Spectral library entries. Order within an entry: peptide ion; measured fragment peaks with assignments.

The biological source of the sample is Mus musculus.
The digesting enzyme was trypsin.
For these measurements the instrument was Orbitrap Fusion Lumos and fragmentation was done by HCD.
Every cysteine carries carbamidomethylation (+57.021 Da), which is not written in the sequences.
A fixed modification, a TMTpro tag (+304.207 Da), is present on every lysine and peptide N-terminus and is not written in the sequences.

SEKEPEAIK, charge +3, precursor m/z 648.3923
158.964 4
164.920 22
164.928 5
169.097 4
175.118 9
178.255 21
178.265 31
210.025 13
217.133 7
230.170 43
232.177 18
241.042 6
256.005 10
292.183 6
297.200 4
298.140 4
305.214 24 whole tag
315.130 6
323.225 25
338.187 4
343.209 4
355.213 8
373.225 5
376.248 5
388.288 7
392.247 9 b(1)+
451.320 61 y(1)+
477.301 4 b(3)++
477.797 5
521.291 11 b(2)+
527.824 12
530.946 7
541.821 28 b(4)++
552.924 7
564.404 19 y(2)+
628.985 6
635.443 24 y(3)+
639.356 15
641.372 5
654.870 18 b(6)++
676.390 4
690.385 26 b(7)++
701.400 5
707.417 6
712.417 12
746.928 7 b(8)++
747.431 8 b(8)++ isotope
778.302 4
793.455 4
799.470 5
819.984 7
827.433 6
849.006 4
856.499 7
857.511 7
858.005 13
861.539 47 y(5)+
869.451 10
883.512 9
886.519 12
892.021 29
892.520 100
895.028 70
895.528 87
900.517 4
907.524 4
922.503 11
923.502 18
924.496 40
927.513 6
928.516 18
1071.560 12
1082.637 10 b(4)+
1138.554 5
1150.593 6
1155.600 5
1168.619 17
1220.634 4
1222.646 5
1333.717 5
1334.715 5
1336.737 5
1338.724 4
1481.815 5
1552.868 4
1587.362 4
1593.237 4
1605.895 4
1606.869 5
1607.878 6
1616.903 6
1617.911 7
1622.894 16
1623.899 28
1627.918 13
1630.915 5
1631.921 7
1634.917 20
1635.927 32
1645.128 5
Est. probability: 0.99

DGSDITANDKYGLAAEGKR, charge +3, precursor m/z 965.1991
107.243 4
107.246 3
110.514 2
113.367 3
116.893 3
121.602 3
149.090 4
149.100 4
149.108 6
149.117 6
149.126 10
149.135 18
149.144 32
149.155 33
149.164 19
149.173 9
149.182 7
149.191 6
149.208 4
149.218 5
149.262 4
152.301 4
173.149 5
175.120 22 y(1)+
178.053 5
178.262 41
181.137 4
210.025 11
211.642 4
219.499 4
229.166 5
230.170 45
232.177 8
276.455 4
305.214 19 whole tag
318.157 4
323.224 18
332.726 6 y(3)++
346.335 4
348.257 7
349.817 4
388.284 5
420.241 100 b(1)+
664.443 33 y(3)+
679.322 34 b(4)+
739.093 6
747.466 7
792.405 11 b(5)+
793.480 10 y(4)+
813.429 5 b(10)++
825.456 7 y(18)+++
850.520 6
851.019 45 y(10)++
864.520 17 y(5)+
893.445 6 b(6)+
935.556 18 y(6)+
945.527 7
951.185 6
959.197 7 prec-H2O+++
959.525 17 prec-NH3+++
1048.647 9 y(7)+
1051.588 14 y(14)++
1105.665 29 y(8)+
1108.135 16 y(15)++
1159.623 8
1160.609 9
1193.562 23 b(9)+
1229.156 11 y(18)-NH3++
1237.679 61 y(18)++
1268.725 14 y(9)+
1295.188 8
1332.710 12
1359.205 9
1360.717 8
1367.226 32
1368.743 19
1369.235 41
1542.906 6
1544.912 10
1616.908 6
Est. probability: 0.99

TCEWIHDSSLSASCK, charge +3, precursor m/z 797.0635
101.946 3
102.054 4 Imm-E
104.487 2
105.670 3
107.946 2
110.068 5
110.071 59 Imm-H
110.159 2
111.267 3
114.918 3
115.537 3
149.083 3
149.092 4
149.101 4
149.110 6
149.118 6
149.127 12
149.136 18
149.146 35
149.156 27
149.165 18
149.175 9
149.184 5
149.192 6
149.201 4
149.210 5
149.218 4
153.432 3
159.092 26 Imm-W
175.119 16
178.053 7
178.263 36
181.109 5
210.025 8
214.008 4
230.171 22
230.182 5
232.177 7
253.093 28 int. HD
272.172 4
305.214 18 whole tag
306.177 6 y(2)++
340.124 6 int. HDS
342.130 9
366.176 6 int. IHD
388.288 12
391.135 8
406.261 7 b(1)+
409.145 6
433.866 5
451.320 30 y(1)+
566.285 37 b(2)+
611.350 19 y(2)+
623.795 46 b(7)++
653.310 13
658.309 7 b(8)-H2O++
667.320 15 b(8)++
692.817 23
694.333 10
695.336 73 b(3)+
698.389 38 y(3)+
701.824 36 b(9)-H2O++
710.828 15 b(9)++
736.856 7
758.364 7 b(10)-H2O++
763.890 18
764.890 84
765.401 9
765.911 25
769.419 27 y(4)+
801.881 13 b(11)-H2O++
853.421 30 a(4)+
856.450 47 y(5)+
865.438 6
880.416 6
881.415 100 b(4)+
966.507 14 a(5)+
969.534 22 y(6)+
994.500 87 b(5)+
1056.568 16 y(7)+
1079.409 5
1089.453 5
1116.061 5
1143.607 21 y(8)+
1258.620 22 y(9)+
1354.650 6
1368.640 8
1370.651 9
1371.655 14
1374.652 11
1603.412 5
Est. probability: 0.99